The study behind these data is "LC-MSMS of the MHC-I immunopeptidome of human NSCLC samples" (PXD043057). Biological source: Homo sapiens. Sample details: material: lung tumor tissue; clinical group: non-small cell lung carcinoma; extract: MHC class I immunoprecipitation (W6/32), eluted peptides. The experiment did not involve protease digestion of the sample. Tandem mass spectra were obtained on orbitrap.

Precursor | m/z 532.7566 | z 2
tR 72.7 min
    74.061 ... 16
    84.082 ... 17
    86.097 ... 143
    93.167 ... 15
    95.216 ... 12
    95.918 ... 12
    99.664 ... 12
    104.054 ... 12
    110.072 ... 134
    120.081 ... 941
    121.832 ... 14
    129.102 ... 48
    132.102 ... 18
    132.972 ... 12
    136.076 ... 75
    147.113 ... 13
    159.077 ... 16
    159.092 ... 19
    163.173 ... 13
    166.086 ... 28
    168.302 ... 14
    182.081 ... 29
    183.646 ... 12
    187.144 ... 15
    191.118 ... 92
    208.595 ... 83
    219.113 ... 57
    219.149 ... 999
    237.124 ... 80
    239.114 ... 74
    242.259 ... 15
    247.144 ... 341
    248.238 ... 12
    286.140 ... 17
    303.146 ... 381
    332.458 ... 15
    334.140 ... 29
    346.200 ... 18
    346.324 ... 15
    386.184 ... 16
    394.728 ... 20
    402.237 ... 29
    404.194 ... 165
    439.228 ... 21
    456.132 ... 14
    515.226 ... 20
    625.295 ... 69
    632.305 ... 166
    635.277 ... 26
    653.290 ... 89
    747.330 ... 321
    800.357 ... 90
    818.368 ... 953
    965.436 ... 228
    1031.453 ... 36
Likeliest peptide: VFADVETHF [very strong]
Share of listed intensity explained: 83%; Cleavages seen: 7 of 8
Fragment annotation:
74.06 imm(T)
110.07 imm(H)
120.08 imm(F)
166.09 y1
191.12 internal FA-CO
219.11 internal FA
219.15 a2
239.11 internal TH
247.14 b2
286.14 internal ADV
303.15 y2
334.14 internal FAD
386.18 y3-H2O
404.19 y3
515.23 y4-H2O
632.31 y5
747.33 y6
800.36 y7-H2O
818.37 y7
965.44 y8